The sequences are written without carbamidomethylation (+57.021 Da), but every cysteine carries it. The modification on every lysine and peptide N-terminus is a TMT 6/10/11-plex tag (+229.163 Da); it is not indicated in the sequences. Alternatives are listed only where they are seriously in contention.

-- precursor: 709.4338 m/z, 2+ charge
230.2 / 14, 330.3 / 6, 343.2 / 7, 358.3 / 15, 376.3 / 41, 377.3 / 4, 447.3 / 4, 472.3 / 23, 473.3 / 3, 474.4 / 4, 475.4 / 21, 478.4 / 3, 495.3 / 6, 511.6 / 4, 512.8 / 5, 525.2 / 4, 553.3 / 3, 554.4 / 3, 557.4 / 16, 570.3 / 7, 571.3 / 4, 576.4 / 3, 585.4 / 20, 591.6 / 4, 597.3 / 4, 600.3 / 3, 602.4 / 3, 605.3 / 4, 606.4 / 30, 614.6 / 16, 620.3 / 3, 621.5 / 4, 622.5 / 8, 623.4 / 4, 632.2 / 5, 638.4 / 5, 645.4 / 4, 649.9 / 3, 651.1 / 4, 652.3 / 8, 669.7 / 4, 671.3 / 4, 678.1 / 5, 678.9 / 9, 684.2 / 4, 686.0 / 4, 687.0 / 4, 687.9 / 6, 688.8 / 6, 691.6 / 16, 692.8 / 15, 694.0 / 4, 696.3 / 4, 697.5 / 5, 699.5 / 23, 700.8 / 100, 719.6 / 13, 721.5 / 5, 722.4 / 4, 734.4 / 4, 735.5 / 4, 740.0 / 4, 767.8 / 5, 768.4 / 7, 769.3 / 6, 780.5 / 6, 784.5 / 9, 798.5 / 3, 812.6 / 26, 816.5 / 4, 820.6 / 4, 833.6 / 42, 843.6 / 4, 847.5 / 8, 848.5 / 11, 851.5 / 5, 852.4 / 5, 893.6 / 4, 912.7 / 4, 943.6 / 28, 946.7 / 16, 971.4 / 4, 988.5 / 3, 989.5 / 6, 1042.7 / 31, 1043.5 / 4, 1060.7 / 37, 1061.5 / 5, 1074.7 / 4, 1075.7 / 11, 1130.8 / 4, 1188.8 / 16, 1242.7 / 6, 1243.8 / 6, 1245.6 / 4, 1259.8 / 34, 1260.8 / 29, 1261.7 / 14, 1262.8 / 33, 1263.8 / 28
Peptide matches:
* QNINIMVK - 99%
Mods: only the fixed ones; Monoisotopic mass: 1416.8529 Da; Intensity explained: 49%; Cleavages seen: 7 of 7; Protein match: Intermembrane lipid transfer protein VPS13C (VPS13C, Q709C8); Location: 2191-2198; Observed mass: 1416.853 Da; Stretches of unproven order: none
Peak annotations: 376.3 = y1+, 475.4 = y2+, 606.4 = y3+, 719.6 = y4+, 833.6 = y5+, 946.7 = y6+, 1060.7 = y7+, 358.3 = b1+, 472.3 = b2+, 585.4 = b3+, 699.5 = b4+, 812.6 = b5+, 943.6 = b6+, 1042.7 = b7+, 816.5 = y5-NH3+, 330.3 = a1+, 557.4 = a3+, 784.5 = a5+, 700.8 = parent-H2O++, 377.3 = y1+ 13C, 473.3 = b2+ 13C, 1043.5 = b7+ 13C, 1061.5 = y7+ 13C

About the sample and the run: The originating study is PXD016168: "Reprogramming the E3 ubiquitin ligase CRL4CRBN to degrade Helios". The sample originates from Homo sapiens. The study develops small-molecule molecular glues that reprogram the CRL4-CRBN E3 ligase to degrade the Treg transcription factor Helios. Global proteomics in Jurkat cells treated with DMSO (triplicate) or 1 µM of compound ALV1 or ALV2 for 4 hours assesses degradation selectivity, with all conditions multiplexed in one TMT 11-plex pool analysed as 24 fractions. The proteins were cleaved with trypsin. Acquisition: CID on Orbitrap Fusion Lumos. Fragment m/z values are accurate only to about 0.5.